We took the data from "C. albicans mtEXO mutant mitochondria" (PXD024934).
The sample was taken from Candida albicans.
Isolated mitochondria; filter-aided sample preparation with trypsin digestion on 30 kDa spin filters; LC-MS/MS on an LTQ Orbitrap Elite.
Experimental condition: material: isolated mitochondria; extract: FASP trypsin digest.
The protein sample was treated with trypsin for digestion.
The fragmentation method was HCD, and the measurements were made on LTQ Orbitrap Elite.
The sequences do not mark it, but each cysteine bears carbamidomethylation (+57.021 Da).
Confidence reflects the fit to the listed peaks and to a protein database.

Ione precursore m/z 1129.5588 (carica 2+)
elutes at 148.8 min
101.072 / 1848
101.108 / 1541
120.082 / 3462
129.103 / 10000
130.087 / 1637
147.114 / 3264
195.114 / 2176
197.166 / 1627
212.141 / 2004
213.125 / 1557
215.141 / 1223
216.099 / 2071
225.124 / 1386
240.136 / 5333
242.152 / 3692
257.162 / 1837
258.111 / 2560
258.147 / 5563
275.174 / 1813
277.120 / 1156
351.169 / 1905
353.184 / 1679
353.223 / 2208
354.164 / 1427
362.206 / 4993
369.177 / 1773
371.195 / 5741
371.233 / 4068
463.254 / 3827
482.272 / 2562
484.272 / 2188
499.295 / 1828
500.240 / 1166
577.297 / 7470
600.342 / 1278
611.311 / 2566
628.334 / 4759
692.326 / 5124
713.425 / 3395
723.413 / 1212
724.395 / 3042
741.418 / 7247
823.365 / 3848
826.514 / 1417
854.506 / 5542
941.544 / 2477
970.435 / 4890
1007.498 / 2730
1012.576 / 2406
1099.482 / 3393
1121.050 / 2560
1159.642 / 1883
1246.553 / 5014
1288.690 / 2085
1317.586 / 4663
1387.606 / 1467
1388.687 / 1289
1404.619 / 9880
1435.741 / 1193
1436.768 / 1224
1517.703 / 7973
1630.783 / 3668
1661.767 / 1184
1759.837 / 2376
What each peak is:
| m/z | ion |
|---|---|
| 147.114 | y1 +K |
| 275.174 | y2 +Q |
| 362.206 | y3 +S |
| 463.254 | y4 +T |
| 577.297 | y5 +N |
| 692.326 | y6 +D |
| 823.365 | y7 +M |
| 970.435 | y8 +F |
| 1099.482 | y9 +E |
| 1246.553 | y10 +F |
| 1317.586 | y11 +A |
| 1404.619 | y12 +S |
| 1517.703 | y13 +L |
| 1630.783 | y14 +I |
| 1759.837 | y15 +E |
| 258.147 | b2 +KE |
| 371.233 | b3 +L |
| 499.295 | b4 +Q |
| 628.334 | b5 +E |
| 741.418 | b6 +I |
| 854.506 | b7 +L |
| 941.544 | b8 +S |
| 1012.576 | b9 +A |
| 1159.642 | b10 +F |
| 1288.690 | b11 +E |
| 1435.741 | b12 +F |
| 129.103 | y1-H2O |
| 130.087 | y1-NH3 |
| 257.162 | y2-H2O |
| 1387.606 | y12-NH3 |
| 240.136 | b2-H2O |
| 353.223 | b3-H2O |
| 611.311 | b5-NH3 |
| 723.413 | b6-H2O |
| 724.395 | b6-NH3 |
| 101.108 | a1 |
| 600.342 | a5 |
| 713.425 | a6 |
| 826.514 | a7 |
| 1121.050 | p-NH3^2 |
| 216.099 | internal NT |
| 242.152 | internal LQ |
| 258.111 | internal QE |
| 277.120 | internal FE |
| 353.184 | internal ELQ-H2O |
| 371.195 | internal ELQ |
| 500.240 | internal ELQE |
| 101.072 | imm. Q |
| 120.082 | imm. F |
Top hit: KELQEILSAFEFMDNTSQK
Estimated confidence: confident, 99%
Could also be: -
Modified residues: none | Calculated monoisotopic mass: 2257.0936 Da | Mass error: +4.2 ppm | Protein match: D-2-hydroxyglutarate dehydrogenase, mitochondrial (AIP2, A0A1D8PJK5) | Protein positions: 298-316 | Protein's organism: Candida albicans | Precursor neutral mass: 2257.103 Da